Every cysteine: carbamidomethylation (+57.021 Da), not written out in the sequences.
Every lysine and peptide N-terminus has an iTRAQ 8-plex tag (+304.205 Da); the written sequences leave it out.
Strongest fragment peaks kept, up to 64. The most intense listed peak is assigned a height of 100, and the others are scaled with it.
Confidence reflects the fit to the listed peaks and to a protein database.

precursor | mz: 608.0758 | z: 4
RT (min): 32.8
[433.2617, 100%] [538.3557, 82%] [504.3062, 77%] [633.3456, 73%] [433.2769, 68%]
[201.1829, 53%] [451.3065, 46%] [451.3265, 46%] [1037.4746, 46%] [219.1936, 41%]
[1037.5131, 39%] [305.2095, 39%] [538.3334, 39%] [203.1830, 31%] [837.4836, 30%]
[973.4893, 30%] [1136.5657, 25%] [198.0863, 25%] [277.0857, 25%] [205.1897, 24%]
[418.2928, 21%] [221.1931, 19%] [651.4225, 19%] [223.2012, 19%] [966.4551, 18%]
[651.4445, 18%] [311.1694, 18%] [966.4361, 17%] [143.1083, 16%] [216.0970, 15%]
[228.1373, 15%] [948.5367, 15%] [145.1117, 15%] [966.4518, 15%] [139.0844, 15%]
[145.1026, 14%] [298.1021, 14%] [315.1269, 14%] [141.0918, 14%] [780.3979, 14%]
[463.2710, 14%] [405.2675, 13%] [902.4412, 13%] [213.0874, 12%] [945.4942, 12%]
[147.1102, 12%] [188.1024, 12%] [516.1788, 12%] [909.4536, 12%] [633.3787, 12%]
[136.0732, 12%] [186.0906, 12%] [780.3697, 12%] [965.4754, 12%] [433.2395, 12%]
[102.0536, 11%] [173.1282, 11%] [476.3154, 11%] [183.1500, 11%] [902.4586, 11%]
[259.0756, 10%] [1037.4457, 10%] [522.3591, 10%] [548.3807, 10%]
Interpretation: QAEM[Oxidation]EGAVQSIQGELSK (99%)
Molecular formula: C88[13C]14H173N27[15N]2O36S | Calculated mass: 2428.2729 Da | Precursor error: +0.5 ppm | Matched intensity: 36% | Cleavages seen: 12 of 16 | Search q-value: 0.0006 | Measured neutral mass: 2428.274 Da | Order not fixed by the main ion series: Q9-Q12, G13-E14
Peak identities:
GAV internal	228.14
b1	433.28
y1	451.33
a2	476.32
b2	504.31
y2	538.36
b3	633.35
y3	651.44
b4	780.40
y5	837.48
b6-CH4SO	902.46
b5	909.45
y6-NH3	948.54
b6	966.45
b7	1037.47
b8	1136.57

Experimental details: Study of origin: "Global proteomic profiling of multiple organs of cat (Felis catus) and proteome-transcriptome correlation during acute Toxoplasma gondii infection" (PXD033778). The sample was sourced from Felis catus. Recorded for this sample: time: 7 days post-infection. The proteins were cleaved with trypsin. Source instrument: TripleTOF 5600.